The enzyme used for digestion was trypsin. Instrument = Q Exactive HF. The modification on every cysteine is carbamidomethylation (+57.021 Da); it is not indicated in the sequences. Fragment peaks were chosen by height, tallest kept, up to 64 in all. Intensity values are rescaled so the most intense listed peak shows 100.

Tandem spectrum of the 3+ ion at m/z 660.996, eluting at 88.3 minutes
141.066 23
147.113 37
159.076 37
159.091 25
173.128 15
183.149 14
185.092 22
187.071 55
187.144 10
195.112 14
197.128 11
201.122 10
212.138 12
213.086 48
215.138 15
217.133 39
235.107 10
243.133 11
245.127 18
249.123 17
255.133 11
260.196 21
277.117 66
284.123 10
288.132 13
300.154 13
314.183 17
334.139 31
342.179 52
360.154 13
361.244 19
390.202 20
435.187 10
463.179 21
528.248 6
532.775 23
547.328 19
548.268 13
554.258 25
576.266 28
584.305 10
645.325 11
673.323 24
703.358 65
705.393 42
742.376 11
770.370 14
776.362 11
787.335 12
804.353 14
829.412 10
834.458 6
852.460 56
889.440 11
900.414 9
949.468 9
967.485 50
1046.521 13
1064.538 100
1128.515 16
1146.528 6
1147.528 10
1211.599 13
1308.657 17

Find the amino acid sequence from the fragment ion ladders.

The precursor, m/z 660.996 with charge state 3+, has neutral mass 1979.966 Da.

y-ion series, C-terminus onward, starting at 19.018 (water plus a proton):
y1 147.113: +128.095 = K
y2 260.196: +113.083 = L/I
y3 361.244: +101.048 = T
y4 547.328: +186.084 = W
y6 705.393: +158.065 = possibly A + S, or G + T (order not shown)
y7 852.460: +147.067 = F
y8 967.485: +115.025 = D
y9 1064.538: +97.053 = P
y10 1211.599: +147.061 = F
y11 1308.657: +97.058 = P
Step from the last y ion to MH+: 672.32 = unidentified residues

From the N-terminus, the b series, with one proton (1.007) as its origin:
b? 187.071: +186.064 = possibly W, or A + D, or E + G (order not shown)
b? 334.139: +147.068 = F
b? 463.179: +129.040 = E
b? 576.266: +113.087 = L/I
b? 673.323: +97.057 = P
b? 770.370: +97.047 = P

Partial sequence: [186.064 Da]FELPPFPDF[158.065 Da]WTLK. Any L could be I.

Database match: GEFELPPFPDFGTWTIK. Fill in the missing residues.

Gap 186.064 -> GE (186.064)
Gap 158.065 -> GT (158.069)
Calculated mass 1979.967 Da; observed 1979.966 Da.

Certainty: 0.99
What each peak is:
| m/z | ion |
|---|---|
| 1064.538 | y9 |
| 277.117 | internal EF |
| 703.358 | y12 2+ |
| 852.460 | y7 |
| 187.071 | b2 |
| 342.179 | internal PPF |
| 967.485 | y8 |
| 213.086 | internal PD |
| 705.393 | y6 |
| 217.133 | internal PF-CO |
| 147.113 | y1 |
| 159.076 | a2 |
| 334.139 | b3 |
| 576.266 | b5 |
| 554.258 | internal PPFPD |
| 159.091 | immonium W |
| 673.323 | b6 |
| 532.775 | y9 2+ |
| 185.092 | internal PD-CO |
| 463.179 | b4 |
| 260.196 | y2 |
| 390.202 | internal FEL |
| 361.244 | y3 |
| 547.328 | y4 |
| 245.127 | internal PF |
| 249.123 | internal EF-CO |
| 1308.657 | y11 |
| 215.138 | internal TI |
| 195.112 | internal PP |
| 770.370 | b7 |
| 288.132 | internal TW |
| 548.268 | a5 |
| 1211.599 | y10 |
| 360.154 | internal FPD |
| 1046.521 | y9-H2O |
| 243.133 | internal EL |
| 889.440 | y15-NH3 2+ |
| 197.128 | internal TI-H2O |
| 645.325 | a6 |
| 742.376 | a7 |
| 187.144 | internal TI-CO |
| 435.187 | a4 |
| 949.468 | y8-H2O |